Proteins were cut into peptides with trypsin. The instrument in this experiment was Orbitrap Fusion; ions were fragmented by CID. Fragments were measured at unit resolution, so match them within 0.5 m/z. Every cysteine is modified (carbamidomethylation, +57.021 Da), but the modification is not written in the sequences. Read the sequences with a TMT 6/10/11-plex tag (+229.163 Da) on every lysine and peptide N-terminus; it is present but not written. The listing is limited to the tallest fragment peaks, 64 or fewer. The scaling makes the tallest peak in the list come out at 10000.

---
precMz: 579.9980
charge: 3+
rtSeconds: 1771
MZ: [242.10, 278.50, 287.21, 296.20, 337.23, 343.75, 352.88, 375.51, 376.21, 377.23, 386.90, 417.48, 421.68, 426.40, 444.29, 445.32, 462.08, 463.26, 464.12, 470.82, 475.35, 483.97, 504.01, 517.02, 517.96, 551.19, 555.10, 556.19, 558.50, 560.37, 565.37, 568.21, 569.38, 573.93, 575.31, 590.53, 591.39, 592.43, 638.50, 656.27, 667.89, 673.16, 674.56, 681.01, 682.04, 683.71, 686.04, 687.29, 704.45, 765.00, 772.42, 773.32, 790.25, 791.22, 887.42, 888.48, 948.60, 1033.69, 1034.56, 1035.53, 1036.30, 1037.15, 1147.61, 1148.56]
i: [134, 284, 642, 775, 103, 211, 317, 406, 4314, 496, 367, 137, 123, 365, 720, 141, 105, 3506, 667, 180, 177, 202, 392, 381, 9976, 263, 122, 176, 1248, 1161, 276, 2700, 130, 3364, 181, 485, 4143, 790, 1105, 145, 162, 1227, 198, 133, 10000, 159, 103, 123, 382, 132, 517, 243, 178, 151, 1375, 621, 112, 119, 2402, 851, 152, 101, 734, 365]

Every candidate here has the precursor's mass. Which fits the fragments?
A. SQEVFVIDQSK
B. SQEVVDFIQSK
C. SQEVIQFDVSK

B (SQEVVDFIQSK).

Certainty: 99%
Peak annotations: y3²⁺ at 296.20 | y4²⁺ at 352.88 | y1 at 376.21 | y1 M+1 at 377.23 | b5²⁺ at 386.90 | y5²⁺ at 426.40 | b6²⁺ at 444.29 | y2 at 463.26 | y2 M+1 at 464.12 | y6²⁺ at 483.97 | b7²⁺ at 517.96 | b8-H2O²⁺ at 565.37 | y3 at 591.39 | y3 M+1 at 592.43 | b9²⁺ or y9-H2O²⁺ at 638.50 | b10-H2O²⁺ or b4 at 673.16 | b10²⁺ at 682.04 | y4 at 704.45 | b5 at 772.42 | b5 M+1 at 773.32 | b6 at 887.42 | b6 M+1 at 888.48 | b7 at 1034.56 | b7 M+1 at 1035.53 | b8 at 1147.61 | b8 M+1 at 1148.56